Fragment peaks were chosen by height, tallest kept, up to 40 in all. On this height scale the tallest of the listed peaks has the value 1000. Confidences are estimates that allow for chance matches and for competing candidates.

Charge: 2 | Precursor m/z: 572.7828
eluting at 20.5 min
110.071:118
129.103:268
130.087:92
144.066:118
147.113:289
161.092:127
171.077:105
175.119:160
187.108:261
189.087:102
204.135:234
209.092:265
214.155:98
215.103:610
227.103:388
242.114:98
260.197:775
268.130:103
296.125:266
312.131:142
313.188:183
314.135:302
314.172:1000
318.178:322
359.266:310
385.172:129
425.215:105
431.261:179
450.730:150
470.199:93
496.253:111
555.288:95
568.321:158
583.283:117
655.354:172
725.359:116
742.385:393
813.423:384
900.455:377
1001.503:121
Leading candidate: (ac)-TTSASSHLNKG (prob. 0.99)
Modified residues: acetylation on the N-terminus
Calculated mass: 1143.5520 Da
Intensity explained: 48%
From protein: Glutamine synthetase (GLUL, P15104)
Location: 2-12
Protein's organism: Homo sapiens
Peak annotations:
- y2, 204.135
- y3, 318.178
- y4, 431.261
- y5, 568.321
- y6, 655.354
- y7, 742.385
- y8, 813.423
- y9, 900.455
- y9²⁺, 450.730
- y10, 1001.503
- b1, 144.066
- y2-NH3, 187.108
- y7-NH3, 725.359
- b2-H2O, 227.103
- b3-H2O, 314.135
- b4-H2O, 385.172
- internal-TS-CO, 161.092
- internal-TS-H2O, 171.077
- internal-TS, 189.087
- internal-SSH, 312.131
- internal-SSHL, 425.215
- imm H, 110.071

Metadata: Species sampled: Homo sapiens. Recorded for this sample: clinical group: histologically normal; time: adult; material: retina; extract: SDS-PAGE gel protein fractionation; method: gel fractionation, LTQ Orbitrap Elite; fraction: 14. Fragmentation was carried out by HCD.